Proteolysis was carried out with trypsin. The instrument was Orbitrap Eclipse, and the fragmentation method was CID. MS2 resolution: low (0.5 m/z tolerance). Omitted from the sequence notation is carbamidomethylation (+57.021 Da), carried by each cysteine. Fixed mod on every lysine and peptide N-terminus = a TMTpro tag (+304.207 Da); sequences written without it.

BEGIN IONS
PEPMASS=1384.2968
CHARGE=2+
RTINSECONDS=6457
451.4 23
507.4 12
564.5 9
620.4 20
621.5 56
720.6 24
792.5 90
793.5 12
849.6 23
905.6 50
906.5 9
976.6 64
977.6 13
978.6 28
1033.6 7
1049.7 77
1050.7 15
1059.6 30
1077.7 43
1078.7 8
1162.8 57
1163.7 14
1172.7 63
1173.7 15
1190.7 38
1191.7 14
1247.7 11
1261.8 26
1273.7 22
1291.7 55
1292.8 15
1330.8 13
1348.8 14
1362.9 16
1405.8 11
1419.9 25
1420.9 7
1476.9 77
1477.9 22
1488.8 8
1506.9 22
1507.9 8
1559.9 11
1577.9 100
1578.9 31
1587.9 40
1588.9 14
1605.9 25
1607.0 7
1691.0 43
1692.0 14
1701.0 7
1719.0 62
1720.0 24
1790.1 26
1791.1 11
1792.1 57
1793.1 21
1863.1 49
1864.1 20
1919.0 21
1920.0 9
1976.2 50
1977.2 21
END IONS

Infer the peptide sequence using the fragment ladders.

Precursor m/z = 1384.2968, charge = 2+, neutral mass = 2766.579 Da.

From the C-terminus, the y series, with water plus one proton (19.018) as its origin:
y1 451.4: +432.4 = K(+304.21)
y2 564.5: +113.1 = L/I
y3 621.5: +57.0 = G
y4 720.6: +99.1 = V
y5 849.6: +129.0 = E
y6 978.6: +129.0 = E
y7 1049.7: +71.1 = A
y8 1162.8: +113.1 = L/I
y9 1261.8: +99.0 = V
y10 1362.9: +101.1 = T
y11 1419.9: +57.0 = G
y12 1476.9: +57.0 = G
y13 1577.9: +101.0 = T
y14 1691.0: +113.1 = L/I
y15 1792.1: +101.1 = T
y16 1863.1: +71.0 = A
y17 1976.2: +113.1 = L/I
The last y ion falls 791.4 short of MH+, which corresponds to a gap of unknown composition

b series | from N-terminus | start H+ (1.007):
b2 507.4: +506.4 = perhaps A + M, or D + S, or T + T, after taking off the terminal +304.21 (order unknown)
b3 620.4: +113.0 = L/I
b5 792.5: +172.1 = perhaps A + T, or D + G (order unknown)
b6 905.6: +113.1 = L/I
b7 976.6: +71.0 = A
b8 1077.7: +101.1 = T
b9 1190.7: +113.0 = L/I
b10 1291.7: +101.0 = T
b11 1348.8: +57.1 = G
b12 1405.8: +57.0 = G
b13 1506.9: +101.1 = T
b14 1605.9: +99.0 = V
b15 1719.0: +113.1 = L/I
b16 1790.1: +71.1 = A
b17 1919.0: +128.9 = E

These singly charged ions give only part of the sequence: (506.4 Da)L(172.1 Da)LATLTGGTVLAEEVGLK. I and L are not distinguished.

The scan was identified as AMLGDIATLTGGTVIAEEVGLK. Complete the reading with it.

506.4 = [TMTpro]-AM (calculated 506.285)
172.1 = GD (calculated 172.048)
Peptide mass: 2766.570 Da (calculated).

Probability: 99%
Peaks accounted for: y1 (451.4), y2 (564.5), y3 (621.5), y4 (720.6), y5 (849.6), y6 (978.6), y7 (1049.7), y8 (1162.8), y9 (1261.8), y10 (1362.9), y11 (1419.9), y12 (1476.9), y13 (1577.9), y14 (1691.0), y15 (1792.1), y16 (1863.1), y17 (1976.2), b2 (507.4), b3 (620.4), b5 (792.5), b6 (905.6), b7 (976.6), b8 (1077.7), b9 (1190.7), b10 (1291.7), b11 (1348.8), b12 (1405.8), b13 (1506.9), b14 (1605.9), b15 (1719.0), b16 (1790.1), b17 (1919.0), y13-H2O (1559.9), b8-H2O (1059.6), b9-H2O (1172.7), b10-H2O (1273.7), b11-H2O (1330.8), b13-H2O (1488.8), b14-H2O (1587.9), b15-H2O (1701.0), b5 isotope (793.5), b6 isotope (906.5), b7 isotope (977.6), y7 isotope (1050.7), b8 isotope (1078.7), y8 isotope (1163.7), b9-H2O isotope (1173.7), b9 isotope (1191.7), b10 isotope (1292.8), y11 isotope (1420.9), y12 isotope (1477.9), b13 isotope (1507.9), y13 isotope (1578.9), b14-H2O isotope (1588.9), b14 isotope (1607.0), y14 isotope (1692.0), b15 isotope (1720.0), b16 isotope (1791.1), y15 isotope (1793.1), y16 isotope (1864.1), b17 isotope (1920.0), y17 isotope (1977.2)